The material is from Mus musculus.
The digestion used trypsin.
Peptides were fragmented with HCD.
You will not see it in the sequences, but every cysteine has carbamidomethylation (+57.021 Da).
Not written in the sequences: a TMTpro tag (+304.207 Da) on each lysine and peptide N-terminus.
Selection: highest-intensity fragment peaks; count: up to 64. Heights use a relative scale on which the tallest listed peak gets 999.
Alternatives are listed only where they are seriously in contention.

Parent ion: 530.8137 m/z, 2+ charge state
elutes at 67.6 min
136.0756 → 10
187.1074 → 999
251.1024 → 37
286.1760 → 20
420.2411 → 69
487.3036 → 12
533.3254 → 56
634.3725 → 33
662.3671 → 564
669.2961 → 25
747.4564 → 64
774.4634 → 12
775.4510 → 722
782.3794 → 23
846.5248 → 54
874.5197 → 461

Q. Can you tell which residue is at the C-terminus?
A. A = alanine.

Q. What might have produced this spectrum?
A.
1. DELLVPA (fairly confident)

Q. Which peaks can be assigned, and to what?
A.
* 187.1074 = y2
* 286.1760 = y3
* 420.2411 = b1
* 634.3725 = a3
* 662.3671 = b3
* 747.4564 = a4
* 775.4510 = b4
* 846.5248 = a5
* 874.5197 = b5